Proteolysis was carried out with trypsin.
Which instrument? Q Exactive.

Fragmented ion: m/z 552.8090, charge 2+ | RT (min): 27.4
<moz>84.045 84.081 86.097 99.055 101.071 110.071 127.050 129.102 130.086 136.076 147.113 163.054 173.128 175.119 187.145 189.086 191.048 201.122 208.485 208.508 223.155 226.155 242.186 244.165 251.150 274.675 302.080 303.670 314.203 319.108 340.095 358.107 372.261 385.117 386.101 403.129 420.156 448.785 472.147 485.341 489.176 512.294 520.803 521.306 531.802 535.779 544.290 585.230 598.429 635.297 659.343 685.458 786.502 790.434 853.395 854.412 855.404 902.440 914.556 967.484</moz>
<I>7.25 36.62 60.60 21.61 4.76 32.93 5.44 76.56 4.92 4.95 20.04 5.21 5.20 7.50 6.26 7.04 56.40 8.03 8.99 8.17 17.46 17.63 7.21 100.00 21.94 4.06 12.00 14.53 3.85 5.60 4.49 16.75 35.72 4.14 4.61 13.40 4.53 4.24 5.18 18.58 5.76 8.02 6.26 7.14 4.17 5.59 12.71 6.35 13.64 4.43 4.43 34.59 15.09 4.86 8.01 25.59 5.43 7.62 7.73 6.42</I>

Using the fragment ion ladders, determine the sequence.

Neutral mass 1103.603 Da (precursor m/z 552.8090, 2+).

y series read C-terminus first; origin at water plus a proton (19.018):
y1 147.113: +128.095 = K
y2 244.165: +97.052 = P
y3 372.261: +128.096 = K
y4 485.341: +113.080 = L/I
y5 598.429: +113.088 = L/I
y6 685.458: +87.029 = S
y7 786.502: +101.044 = T
y8 914.556: +128.054 = Q
Whole peptide (MH+) minus the last y ion: 190.05 = M(+15.99) with the terminal +43.01

Starting from a proton (1.007), the b series reads from the N-terminus:
b1 191.048: +190.041 = M(+15.99) with the terminal +43.01
b2 319.108: +128.060 = Q
b3 420.156: +101.048 = T

Matched peptide: [Carbamyl]-M[Oxidation]QTSLLKPK. Calculated mass: 1103.601 Da. The steps do not tell L from I, so the letters chosen there are not shown by the ladders.

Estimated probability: 0.90
Marked peaks: y1 = 147.113 | y2 = 244.165 | y3 = 372.261 | y4 = 485.341 | y5 = 598.429 | y6 = 685.458 | y7 = 786.502 | y8 = 914.556 | b1 = 191.048 | b2 = 319.108 | b3 = 420.156 | y1-18 = 129.102 | y1-17 = 130.086 | y2-18 = 226.155 | y8-18(2+) = 448.785 | b2-17 = 302.080 | b3-17 = 403.129 | b4-18 = 489.176 | a1 = 163.054 | precursor-17(2+) = 544.290 | internal SL-28 = 173.128 | internal TS = 189.086 | internal SL = 201.122 | internal LK = 242.186 | imm. Q-17 = 84.045 | imm. K-17 = 84.081 | imm. L/I = 86.097 | imm. Q = 101.071